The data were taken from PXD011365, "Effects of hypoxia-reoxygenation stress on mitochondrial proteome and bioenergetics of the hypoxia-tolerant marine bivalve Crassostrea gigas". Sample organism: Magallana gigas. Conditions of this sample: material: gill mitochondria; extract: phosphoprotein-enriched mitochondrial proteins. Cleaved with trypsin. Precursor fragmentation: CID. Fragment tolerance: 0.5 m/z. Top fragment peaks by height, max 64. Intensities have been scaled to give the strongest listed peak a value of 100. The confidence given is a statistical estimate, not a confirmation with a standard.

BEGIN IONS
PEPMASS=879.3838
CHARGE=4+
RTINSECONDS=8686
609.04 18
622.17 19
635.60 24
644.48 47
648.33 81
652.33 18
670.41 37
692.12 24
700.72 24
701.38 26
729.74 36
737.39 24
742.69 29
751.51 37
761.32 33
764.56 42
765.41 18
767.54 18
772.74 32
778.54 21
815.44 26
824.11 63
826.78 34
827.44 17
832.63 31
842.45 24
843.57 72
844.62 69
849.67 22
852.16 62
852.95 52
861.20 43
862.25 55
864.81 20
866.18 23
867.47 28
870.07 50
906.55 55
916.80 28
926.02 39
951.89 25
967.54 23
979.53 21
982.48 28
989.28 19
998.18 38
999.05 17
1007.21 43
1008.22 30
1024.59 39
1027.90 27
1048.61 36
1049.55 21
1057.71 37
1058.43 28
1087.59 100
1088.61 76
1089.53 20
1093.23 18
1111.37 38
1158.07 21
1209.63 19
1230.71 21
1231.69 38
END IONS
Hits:
  QTFSGHESDINAITYFPN[Deamidated]GYAFATGSDDATC[Carbamidomethyl]R | highly likely, 85%
  other | less likely, 15%
Mods: deamidation on N18 and carbamidomethylation on C31 | Precursor error: +0.2 ppm | Cleavages seen: 12 of 31 | Measured neutral mass: 3513.506 Da | Order not fixed by the main ion series: Q1-D9, I10-N11, P17-A21, T24-S26, D28-R32
Explained peaks:
* 609.04 = b11++
* 622.17 = y5
* 644.48 = b12++
* 737.39 = y6
* 751.51 = b14++
* 852.16 = y16++
* 906.55 = b16++
* 926.02 = y17++
* 982.48 = y9
* 989.28 = b9
* 1058.43 = y19++
* 1158.07 = b21++
* 1231.69 = b22++